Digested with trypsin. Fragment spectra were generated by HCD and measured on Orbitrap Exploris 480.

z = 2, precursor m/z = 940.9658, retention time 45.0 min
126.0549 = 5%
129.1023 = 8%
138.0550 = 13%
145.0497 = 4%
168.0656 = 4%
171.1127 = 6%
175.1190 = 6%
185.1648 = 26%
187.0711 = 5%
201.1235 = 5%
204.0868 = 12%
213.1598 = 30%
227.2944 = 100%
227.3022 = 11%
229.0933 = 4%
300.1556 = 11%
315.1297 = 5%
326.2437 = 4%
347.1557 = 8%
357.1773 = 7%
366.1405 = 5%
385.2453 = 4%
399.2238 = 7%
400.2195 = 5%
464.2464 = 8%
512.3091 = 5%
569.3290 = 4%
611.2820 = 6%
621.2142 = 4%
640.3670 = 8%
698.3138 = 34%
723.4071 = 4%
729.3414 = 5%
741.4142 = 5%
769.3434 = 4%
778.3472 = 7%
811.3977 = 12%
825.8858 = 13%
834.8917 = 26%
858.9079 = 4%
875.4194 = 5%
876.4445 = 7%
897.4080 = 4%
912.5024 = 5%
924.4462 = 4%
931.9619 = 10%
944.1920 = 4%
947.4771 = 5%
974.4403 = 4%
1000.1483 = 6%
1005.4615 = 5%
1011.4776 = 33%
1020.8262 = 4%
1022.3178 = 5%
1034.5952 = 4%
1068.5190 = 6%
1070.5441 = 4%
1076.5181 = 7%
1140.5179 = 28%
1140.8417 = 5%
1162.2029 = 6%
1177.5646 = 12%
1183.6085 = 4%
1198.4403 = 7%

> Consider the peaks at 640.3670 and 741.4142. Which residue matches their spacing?
The residue matching the gap of 101.0472 is threonine (T), residue mass 101.0477.

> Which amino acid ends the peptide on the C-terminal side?
Arginine, R.

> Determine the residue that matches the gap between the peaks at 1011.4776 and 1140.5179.
The peaks are 129.0403 apart, matching glutamate (E) with residue mass 129.0426.

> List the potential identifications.
LVLGEGATEAEISM[Oxidation]TSTR
Assignment confidence: 99%
Not ruled out: none found

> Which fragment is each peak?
{"175.1190": "y1", "464.2464": "y4", "611.2820": "y5", "698.3138": "y6", "811.3977": "y7", "1011.4776": "y9", "1140.5179": "y10", "778.3472": "y15²⁺", "834.8917": "y16²⁺", "213.1598": "b2", "326.2437": "b3", "512.3091": "b5", "569.3290": "b6", "640.3670": "b7", "741.4142": "b8", "1070.5441": "b11", "876.4445": "y8-CH4SO", "947.4771": "y9-CH4SO", "1076.5181": "y10-CH4SO", "1177.5646": "y11-CH4SO", "769.3434": "y15-H2O²⁺", "825.8858": "y16-H2O²⁺", "875.4194": "y17-H2O²⁺", "723.4071": "b8-H2O", "185.1648": "a2", "931.9619": "parent-H2O²⁺", "171.1127": "int LG", "187.0711": "int GE", "201.1235": "int IS", "300.1556": "int LGE", "315.1297": "int GEGA", "357.1773": "int LGEG", "399.2238": "int VLGE"}

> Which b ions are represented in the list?
b2, b3, b5, b6, b7, b8 and b11.

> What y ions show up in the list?
y1, y4, y5, y6, y7, y9, y10, y15 and y16.

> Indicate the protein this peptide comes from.
Protein AMBP (AMBP, P02760), residues 68 to 85.

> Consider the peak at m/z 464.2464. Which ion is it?
m/z 464.2464 is identified as y4, representing the last 4 residues (TSTR), charge 1+.